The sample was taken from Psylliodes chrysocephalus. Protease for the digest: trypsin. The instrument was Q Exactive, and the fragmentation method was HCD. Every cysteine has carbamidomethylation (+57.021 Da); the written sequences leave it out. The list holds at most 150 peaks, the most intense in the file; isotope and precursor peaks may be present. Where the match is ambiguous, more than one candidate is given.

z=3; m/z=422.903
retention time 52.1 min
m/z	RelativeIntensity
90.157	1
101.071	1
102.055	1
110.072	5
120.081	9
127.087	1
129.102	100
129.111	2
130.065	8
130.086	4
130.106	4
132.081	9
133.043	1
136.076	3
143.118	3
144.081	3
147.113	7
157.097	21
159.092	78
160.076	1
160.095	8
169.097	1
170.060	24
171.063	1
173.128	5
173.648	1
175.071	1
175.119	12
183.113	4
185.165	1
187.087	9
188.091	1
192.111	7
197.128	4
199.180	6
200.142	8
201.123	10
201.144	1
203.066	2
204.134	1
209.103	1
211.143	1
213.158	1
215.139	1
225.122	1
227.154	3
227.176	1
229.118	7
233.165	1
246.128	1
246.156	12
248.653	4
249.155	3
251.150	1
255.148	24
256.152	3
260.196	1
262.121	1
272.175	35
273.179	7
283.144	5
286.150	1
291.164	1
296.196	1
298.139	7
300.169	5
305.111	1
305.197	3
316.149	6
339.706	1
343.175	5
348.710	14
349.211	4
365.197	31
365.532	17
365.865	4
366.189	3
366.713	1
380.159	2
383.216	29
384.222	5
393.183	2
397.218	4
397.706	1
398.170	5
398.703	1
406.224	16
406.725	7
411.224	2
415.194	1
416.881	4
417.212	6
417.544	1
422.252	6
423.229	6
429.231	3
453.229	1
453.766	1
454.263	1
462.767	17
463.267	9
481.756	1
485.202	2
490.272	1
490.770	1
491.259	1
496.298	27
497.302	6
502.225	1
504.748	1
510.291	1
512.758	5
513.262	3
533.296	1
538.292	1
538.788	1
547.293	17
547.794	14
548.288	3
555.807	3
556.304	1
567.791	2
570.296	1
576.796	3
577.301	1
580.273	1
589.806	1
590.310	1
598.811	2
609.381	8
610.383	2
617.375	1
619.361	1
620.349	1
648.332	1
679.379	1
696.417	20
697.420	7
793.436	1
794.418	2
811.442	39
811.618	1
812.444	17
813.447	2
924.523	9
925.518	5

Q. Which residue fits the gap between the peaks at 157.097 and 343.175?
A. Here the gap is 186.078, a match for tryptophan (W) with its residue mass of 186.079.

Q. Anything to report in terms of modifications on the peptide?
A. None.

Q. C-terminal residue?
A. The residue is arginine (R).

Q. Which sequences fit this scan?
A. GVWLDSLIHAR - very high, 99%

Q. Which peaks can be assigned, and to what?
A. 110.07 immonium H, 129.10 a2+, 157.10 b2+, 159.09 immonium W, 160.10 immonium W 13C, 173.13 int. SL-CO, 175.07 int. DS-CO, 175.12 y1+, 183.11 int. SL-H2O, 192.11 y3++, 199.18 int. LI-CO, 201.12 int. SL, 203.07 int. DS, 209.10 int. HA, 227.18 int. LI, 229.12 int. LD, 246.16 y2+, 248.65 y4++, 249.16 y4++ 13C, 251.15 int. IH, 272.18 int. WL-CO, 273.18 int. WL-CO 13C, 298.14 int. LDS-H2O, 300.17 int. WL, 305.20 y5++, 316.15 int. LDS, 339.71 y6-H2O++, 343.18 b3+, 348.71 y6++, 349.21 y6++ 13C, 366.19 y3-NH3+, 383.22 y3+, 384.22 y3+ 13C, 397.22 y7-H2O++, 397.71 y7-NH3++, 406.22 y7++, 406.73 y7++ 13C, 415.19 int. WLD, 429.23 int. LDSL, 453.77 y8-H2O++, 454.26 y8-H2O++ 13C, 462.77 y8++, 463.27 y8++ 13C, 496.30 y4+, 497.30 y4+ 13C, 547.29 y9-NH3++, 547.79 y9-NH3++ 13C, 555.81 y9++, 556.30 y9++ 13C, 609.38 y5+, 610.38 y5+ 13C, 696.42 y6+, 697.42 y6+ 13C, 793.44 y7-H2O+, 794.42 y7-NH3+, 811.44 y7+, 812.44 y7+ 13C, 813.45 y7+ 13C2, 924.52 y8+